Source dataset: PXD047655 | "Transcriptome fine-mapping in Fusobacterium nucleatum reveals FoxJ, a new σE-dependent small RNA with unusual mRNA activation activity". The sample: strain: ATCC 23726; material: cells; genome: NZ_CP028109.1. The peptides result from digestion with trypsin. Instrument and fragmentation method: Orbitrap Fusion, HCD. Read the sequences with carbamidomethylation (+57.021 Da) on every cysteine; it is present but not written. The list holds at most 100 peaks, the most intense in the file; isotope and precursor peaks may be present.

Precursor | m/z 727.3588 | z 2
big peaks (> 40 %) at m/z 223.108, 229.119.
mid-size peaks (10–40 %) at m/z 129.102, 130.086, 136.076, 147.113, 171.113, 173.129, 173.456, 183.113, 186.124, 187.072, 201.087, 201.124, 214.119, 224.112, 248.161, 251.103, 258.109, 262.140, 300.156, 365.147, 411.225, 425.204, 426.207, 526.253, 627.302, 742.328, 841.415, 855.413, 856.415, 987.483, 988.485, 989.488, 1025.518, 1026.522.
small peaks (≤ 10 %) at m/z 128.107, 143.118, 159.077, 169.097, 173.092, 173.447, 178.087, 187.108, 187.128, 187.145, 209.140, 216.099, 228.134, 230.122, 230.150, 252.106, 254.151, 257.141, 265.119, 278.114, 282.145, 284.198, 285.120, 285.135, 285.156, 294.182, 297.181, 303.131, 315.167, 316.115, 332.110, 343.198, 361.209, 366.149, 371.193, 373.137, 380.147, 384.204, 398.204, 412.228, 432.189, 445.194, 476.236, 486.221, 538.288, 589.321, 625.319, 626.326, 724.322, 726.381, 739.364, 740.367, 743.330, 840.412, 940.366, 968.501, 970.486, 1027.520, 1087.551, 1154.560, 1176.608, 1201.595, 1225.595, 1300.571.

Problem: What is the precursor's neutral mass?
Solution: Neutral mass: 1452.703 Da; formula: (m/z − 1.00728) × 2.

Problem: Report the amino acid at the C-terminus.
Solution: That is lysine (K).

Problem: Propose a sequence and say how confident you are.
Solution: LDAEGILDTDYTK
Confidence: almost certain

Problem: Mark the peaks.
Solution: 129.10 (y1-H2O); 130.09 (y1-NH3); 136.08 (immonium Y); 147.11 (y1); 201.12 (a2); 229.12 (b2); 230.12 (b2 isotope); 230.15 (y2-H2O); 248.16 (y2); 258.11 (AEG internal); 282.15 (b3-H2O); 284.20 (GIL internal); 300.16 (b3); 316.12 (DAE internal); 332.11 (DTD internal); 371.19 (AEGI internal); 373.14 (DAEG internal); 380.15 (TDY internal); 411.23 (y3); 412.23 (y3 isotope); 445.19 (LDTD internal); 476.24 (y8-NH3²⁺); 486.22 (b5); 526.25 (y4); 627.30 (y5); 724.32 (y6-H2O); 742.33 (y6); 743.33 (y6 isotope); 855.41 (y7); 856.42 (y7 isotope); 968.50 (y8); 1025.52 (y9); 1026.52 (y9 isotope); 1027.52 (y9 2nd isotope); 1154.56 (y10); 1225.60 (y11)
Likely co-fragmented peptide: SYNVFTNSLYDK, 2+, precursor 725.85. Ions: 251.10 (b2); 262.14 (y2); 365.15 (b3); 425.20 (y3); 538.29 (y4); 625.32 (y5); 739.36 (y6); 840.41 (y7); 987.48 (y8)